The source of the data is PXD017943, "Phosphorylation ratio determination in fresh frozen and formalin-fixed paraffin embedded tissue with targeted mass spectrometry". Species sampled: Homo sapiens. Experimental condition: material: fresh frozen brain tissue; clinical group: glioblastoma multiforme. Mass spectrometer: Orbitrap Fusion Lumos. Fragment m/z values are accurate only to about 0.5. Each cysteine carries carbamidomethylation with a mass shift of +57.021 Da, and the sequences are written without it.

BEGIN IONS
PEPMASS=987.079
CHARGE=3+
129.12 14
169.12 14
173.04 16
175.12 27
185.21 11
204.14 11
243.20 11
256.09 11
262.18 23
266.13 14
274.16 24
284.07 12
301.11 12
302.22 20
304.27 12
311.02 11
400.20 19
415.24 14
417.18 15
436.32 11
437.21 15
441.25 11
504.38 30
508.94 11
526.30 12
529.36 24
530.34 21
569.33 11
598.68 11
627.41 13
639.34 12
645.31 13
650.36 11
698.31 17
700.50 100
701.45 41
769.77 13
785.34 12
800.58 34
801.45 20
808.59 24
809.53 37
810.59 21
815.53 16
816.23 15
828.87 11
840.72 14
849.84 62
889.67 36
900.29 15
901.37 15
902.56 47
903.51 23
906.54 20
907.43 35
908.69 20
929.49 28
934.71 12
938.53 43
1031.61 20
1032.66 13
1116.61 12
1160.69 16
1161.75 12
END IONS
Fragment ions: [(175.12, "y1"), (304.27, "y2"), (504.38, "y4"), (302.22, "y5^2"), (700.50, "y6"), (815.53, "y7"), (902.56, "y8"), (1031.61, "y9"), (1160.69, "y10"), (809.53, "y15^2"), (415.24, "b4"), (645.31, "b6"), (800.58, "y15-H2O^2"), (627.41, "b6-H2O"), (701.45, "y6 13C"), (903.51, "y8 13C"), (1032.66, "y9 13C"), (1161.75, "y10 13C")]
Candidates:
1. TALETESQDS(+79.97)AEPSGSEEESDPVSLER | doubtful, 30%
2. TALETES(+79.97)QDSAEPSGSEEESDPVSLER | doubtful, 25%
3. TALET(+79.97)ESQDSAEPSGSEEESDPVSLER | doubtful, 15%
4. TALETESQDSAEPSGS(+79.97)EEESDPVSLER | doubtful, 15%
Localization is not certain.
From protein: Nestin (NES, P48681)
Residues: 1483-1509
Organism: Homo sapiens
Measured neutral mass: 2958.215 Da